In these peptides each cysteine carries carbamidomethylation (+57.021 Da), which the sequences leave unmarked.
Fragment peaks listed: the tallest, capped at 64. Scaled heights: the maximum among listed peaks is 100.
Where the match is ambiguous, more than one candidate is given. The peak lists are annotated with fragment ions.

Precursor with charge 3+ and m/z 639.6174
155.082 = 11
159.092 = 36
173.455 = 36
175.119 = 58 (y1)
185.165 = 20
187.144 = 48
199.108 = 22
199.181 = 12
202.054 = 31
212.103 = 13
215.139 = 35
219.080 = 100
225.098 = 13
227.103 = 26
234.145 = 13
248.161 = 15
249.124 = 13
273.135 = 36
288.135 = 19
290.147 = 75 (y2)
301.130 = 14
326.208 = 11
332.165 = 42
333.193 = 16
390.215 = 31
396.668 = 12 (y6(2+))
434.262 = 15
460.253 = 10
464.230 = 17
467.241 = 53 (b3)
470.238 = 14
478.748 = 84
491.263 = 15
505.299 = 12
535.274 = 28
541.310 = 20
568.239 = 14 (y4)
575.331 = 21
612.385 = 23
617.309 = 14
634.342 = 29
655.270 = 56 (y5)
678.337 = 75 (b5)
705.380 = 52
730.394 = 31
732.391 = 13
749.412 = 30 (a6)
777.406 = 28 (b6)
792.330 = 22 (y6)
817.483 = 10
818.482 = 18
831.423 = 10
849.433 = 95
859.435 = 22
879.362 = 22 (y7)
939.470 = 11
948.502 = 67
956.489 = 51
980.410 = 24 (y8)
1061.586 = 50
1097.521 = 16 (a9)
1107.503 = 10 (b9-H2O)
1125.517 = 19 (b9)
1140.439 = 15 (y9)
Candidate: RFYPNVCTSHSYDDR
Estimated probability: 99%
Formula: C82H117N25O27S
Precursor error: +1.7 ppm
Share of listed intensity explained: 28%
Backbone bonds with an ion: 10 of 14
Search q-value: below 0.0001
Organism: Fusobacterium nucleatum
Order taken from the database: R1-Y3, P4-N5, Y12-D13
Likely co-fragmented peptide: AM(+15.99)IVGGTEASVTK (2+, m/z 640.33): b2 219.08, y2 248.16, b3 332.17, y4 434.26, y5 505.30, y6 634.34, y9 849.43, y10 948.50, y11 1061.59

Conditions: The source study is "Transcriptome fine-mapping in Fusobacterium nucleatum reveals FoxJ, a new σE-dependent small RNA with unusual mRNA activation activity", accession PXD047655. Species of origin: Fusobacterium nucleatum subsp. nucleatum ATCC 23726. Experimental condition: strain: ATCC 23726; material: cells; genome: NZ_CP028109.1. Proteolysis: trypsin. Spectra were acquired by HCD fragmentation; the instrument was Orbitrap Fusion.